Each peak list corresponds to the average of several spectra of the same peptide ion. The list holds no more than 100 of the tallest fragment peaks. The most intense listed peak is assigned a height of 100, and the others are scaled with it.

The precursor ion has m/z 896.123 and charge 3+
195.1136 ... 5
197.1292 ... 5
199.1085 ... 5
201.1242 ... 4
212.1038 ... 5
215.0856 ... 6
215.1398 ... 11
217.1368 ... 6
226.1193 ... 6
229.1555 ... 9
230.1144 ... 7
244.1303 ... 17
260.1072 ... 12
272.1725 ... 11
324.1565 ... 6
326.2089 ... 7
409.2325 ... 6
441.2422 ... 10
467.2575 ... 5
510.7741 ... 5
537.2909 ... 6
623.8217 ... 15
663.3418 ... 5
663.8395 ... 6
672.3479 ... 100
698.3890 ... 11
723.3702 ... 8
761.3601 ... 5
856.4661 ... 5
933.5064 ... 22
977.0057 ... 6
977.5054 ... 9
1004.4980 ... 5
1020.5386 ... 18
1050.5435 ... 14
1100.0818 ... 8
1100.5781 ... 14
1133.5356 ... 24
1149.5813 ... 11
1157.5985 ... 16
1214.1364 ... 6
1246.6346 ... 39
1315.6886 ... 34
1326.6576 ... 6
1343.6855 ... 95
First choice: GAMLDVFNREPLPPESPLWQHPR
Assignment confidence: 0.99
PTMs: none
Formula: C122H184N34O33S
Protein's organism: Escherichia coli
Order taken from the database: G1-M3, N8-R9, P11-L12, P17-L18, P22-R23
Ions assigned: 195.1136 is internal-PP, 260.1072 is b3+, 272.1725 is y2+, 324.1565 is internal-PPE, 409.2325 is y3+, 467.2575 is y7++, 510.7741 is y8++, 537.2909 is y4+, 623.8217 is y10++, 663.3418 is b12-H2O++, 663.8395 is b12-H2O++ M+1, 672.3479 is b12++, 723.3702 is y5+, 933.5064 is y7+, 977.0057 is y16++, 977.5054 is y16++ M+1, 1004.4980 is b9+, 1020.5386 is y8+, 1050.5435 is y17++, 1100.0818 is y18++, 1100.5781 is y18++ M+1, 1133.5356 is b10+, 1149.5813 is y9+, 1157.5985 is y19++, 1214.1364 is y20++, 1246.6346 is y10+, 1315.6886 is a12+, 1326.6576 is b12-NH3+, 1343.6855 is b12+

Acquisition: Sample organism: Escherichia coli. Frag. method: HCD.